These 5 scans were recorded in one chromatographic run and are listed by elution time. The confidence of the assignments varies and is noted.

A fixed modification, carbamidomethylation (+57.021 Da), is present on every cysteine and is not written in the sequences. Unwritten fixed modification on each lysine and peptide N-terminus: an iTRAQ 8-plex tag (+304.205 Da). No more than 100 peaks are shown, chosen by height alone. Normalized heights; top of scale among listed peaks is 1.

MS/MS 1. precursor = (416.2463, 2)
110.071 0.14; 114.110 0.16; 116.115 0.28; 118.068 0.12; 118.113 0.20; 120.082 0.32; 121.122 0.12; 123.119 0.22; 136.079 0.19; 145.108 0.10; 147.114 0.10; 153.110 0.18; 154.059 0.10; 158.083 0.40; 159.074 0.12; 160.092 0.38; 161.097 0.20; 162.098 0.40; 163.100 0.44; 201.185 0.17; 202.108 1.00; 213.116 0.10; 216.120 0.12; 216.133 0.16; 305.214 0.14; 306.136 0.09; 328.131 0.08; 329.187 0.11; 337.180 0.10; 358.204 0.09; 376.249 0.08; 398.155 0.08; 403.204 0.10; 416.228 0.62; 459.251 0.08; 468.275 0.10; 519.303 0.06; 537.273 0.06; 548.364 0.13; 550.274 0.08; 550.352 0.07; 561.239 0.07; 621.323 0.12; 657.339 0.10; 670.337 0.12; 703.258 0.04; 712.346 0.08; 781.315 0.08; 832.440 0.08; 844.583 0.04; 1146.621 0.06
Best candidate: no reliable match
Precursor neutral mass: 830.478 Da

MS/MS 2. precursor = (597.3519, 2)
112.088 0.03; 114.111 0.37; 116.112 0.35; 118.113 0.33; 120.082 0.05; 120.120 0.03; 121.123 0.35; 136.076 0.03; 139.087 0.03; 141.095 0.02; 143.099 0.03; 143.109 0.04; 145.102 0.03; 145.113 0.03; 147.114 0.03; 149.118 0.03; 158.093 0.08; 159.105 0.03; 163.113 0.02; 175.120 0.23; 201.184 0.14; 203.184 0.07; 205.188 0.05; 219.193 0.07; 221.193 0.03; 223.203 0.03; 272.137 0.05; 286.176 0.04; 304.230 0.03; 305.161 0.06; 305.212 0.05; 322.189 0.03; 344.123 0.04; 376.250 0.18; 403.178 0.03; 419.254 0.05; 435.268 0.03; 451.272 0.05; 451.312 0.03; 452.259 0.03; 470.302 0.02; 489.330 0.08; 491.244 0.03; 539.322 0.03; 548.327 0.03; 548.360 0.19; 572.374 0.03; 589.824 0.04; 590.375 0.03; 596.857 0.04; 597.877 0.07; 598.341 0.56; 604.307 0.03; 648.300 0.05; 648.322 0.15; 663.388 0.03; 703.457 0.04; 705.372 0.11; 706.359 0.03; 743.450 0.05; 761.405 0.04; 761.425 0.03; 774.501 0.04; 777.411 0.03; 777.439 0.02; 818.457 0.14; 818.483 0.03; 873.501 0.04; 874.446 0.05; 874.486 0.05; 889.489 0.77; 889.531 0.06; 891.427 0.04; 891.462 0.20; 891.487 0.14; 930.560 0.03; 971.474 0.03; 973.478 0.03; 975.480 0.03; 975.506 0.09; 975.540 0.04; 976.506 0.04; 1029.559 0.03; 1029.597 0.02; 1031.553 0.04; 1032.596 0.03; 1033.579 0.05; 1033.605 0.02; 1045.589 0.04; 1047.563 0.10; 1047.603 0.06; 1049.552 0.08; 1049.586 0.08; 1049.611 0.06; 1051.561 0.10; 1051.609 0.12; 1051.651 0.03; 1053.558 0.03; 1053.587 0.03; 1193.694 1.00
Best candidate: AITLAMNR (0.85) / something else (0.15)
Precursor error: -1.0 ppm
Bonds covered: 6 of 7
Protein match: Proteasome subunit beta (PSMB9, A0ABI8AHT7)
Precursor neutral mass: 1192.689 Da
Ion assignments:
y1	175.120
y4	491.244
y6	705.372
y7	818.457
b1	376.250
b2	489.330
b3	590.375
b4	703.457
b5	774.501
y1-NH3	158.093
y2-NH3	272.137
y3-NH3	403.178
b3-H2O	572.374
precursor	1193.694
immonium R-NH3	112.088
whole tag	305.212
tag reporter	114.111
tag reporter	116.112
tag reporter	118.113
tag reporter	120.120
tag reporter	121.123

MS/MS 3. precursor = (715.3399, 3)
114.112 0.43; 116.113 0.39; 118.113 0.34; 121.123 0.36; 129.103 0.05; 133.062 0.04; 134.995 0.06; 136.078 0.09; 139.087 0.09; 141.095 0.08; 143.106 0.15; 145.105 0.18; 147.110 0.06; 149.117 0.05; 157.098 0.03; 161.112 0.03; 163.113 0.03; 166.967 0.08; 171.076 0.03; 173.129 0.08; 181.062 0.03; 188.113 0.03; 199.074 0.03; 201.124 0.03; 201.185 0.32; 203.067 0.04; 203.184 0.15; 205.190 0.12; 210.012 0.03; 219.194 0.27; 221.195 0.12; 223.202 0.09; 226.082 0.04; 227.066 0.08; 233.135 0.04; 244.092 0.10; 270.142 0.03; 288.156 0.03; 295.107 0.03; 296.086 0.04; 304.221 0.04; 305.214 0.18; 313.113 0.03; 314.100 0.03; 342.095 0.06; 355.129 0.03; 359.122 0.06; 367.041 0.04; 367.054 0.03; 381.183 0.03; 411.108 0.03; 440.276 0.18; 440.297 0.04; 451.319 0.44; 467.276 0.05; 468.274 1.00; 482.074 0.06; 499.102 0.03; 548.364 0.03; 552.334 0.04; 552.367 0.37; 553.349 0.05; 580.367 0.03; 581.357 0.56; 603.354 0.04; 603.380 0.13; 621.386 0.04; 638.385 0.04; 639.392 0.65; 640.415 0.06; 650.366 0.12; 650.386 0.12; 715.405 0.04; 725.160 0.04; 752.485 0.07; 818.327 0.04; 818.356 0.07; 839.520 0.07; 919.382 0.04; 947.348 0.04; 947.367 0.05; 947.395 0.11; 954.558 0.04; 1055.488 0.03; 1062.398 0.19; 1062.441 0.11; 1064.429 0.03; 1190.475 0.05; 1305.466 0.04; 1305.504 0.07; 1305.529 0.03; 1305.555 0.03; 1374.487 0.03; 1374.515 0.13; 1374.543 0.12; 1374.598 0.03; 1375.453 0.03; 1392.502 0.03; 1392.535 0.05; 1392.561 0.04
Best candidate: unassigned
Precursor neutral mass: 2142.998 Da

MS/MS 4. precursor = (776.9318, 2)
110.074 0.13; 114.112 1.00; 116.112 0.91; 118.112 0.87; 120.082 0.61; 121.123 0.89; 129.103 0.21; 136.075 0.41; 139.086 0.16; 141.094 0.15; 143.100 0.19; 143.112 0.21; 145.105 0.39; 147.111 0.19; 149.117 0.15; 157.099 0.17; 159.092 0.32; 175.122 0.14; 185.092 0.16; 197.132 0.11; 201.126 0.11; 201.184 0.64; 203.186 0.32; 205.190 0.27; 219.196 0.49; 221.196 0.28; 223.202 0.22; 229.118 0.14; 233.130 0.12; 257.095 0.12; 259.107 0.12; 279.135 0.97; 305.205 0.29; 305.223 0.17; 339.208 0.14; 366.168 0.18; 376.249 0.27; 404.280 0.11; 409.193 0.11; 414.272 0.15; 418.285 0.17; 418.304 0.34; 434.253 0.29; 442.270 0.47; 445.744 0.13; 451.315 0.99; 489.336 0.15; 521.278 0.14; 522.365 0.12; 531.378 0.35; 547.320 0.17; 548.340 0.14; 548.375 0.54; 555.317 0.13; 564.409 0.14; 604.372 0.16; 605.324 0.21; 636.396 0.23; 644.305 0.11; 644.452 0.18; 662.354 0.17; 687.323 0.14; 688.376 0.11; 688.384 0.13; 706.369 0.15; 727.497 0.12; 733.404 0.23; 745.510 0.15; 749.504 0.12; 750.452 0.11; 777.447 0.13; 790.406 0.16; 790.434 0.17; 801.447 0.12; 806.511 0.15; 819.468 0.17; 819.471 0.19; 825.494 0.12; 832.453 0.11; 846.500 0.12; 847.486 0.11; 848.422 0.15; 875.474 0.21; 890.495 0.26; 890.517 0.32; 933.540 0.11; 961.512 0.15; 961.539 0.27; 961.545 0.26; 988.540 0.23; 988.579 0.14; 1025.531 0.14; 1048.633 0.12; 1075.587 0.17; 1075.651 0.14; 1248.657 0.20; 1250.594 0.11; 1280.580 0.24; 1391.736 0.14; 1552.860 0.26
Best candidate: no confident match
Precursor neutral mass: 1551.849 Da

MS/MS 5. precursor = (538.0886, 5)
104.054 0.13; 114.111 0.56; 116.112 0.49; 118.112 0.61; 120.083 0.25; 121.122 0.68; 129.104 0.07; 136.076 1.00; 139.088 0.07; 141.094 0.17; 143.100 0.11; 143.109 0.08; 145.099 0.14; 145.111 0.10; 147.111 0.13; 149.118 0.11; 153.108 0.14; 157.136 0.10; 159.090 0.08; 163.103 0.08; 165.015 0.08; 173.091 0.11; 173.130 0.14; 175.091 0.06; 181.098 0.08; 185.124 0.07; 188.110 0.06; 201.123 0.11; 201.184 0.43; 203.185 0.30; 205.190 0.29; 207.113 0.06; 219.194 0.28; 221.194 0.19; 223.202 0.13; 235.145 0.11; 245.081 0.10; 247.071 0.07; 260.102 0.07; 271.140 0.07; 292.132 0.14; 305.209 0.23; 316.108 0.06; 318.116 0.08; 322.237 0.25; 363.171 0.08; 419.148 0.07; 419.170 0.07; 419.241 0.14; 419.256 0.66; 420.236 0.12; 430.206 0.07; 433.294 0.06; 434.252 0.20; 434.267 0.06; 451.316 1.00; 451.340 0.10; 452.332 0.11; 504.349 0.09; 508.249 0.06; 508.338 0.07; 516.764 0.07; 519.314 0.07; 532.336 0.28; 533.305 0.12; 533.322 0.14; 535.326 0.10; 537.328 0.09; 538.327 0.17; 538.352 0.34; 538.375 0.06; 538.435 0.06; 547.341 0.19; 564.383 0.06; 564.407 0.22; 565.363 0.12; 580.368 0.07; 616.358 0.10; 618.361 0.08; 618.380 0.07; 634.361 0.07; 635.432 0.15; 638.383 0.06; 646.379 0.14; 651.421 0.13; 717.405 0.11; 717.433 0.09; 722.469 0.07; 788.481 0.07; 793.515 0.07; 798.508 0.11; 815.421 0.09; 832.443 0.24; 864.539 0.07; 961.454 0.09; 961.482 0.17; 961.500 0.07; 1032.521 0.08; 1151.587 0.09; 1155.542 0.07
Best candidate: no reliable match
Precursor neutral mass: 2685.407 Da

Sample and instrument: The sample originates from Felis catus. Cats were orally infected with Toxoplasma gondii PRU cysts or given PBS, and six organs were harvested on day 7 post-infection. iTRAQ 8-plex proteomics compared infected and control cats in each organ. Sample conditions: time: 7 days post-infection. Digestion of the proteins employed trypsin. Spectra were acquired on TripleTOF 5600.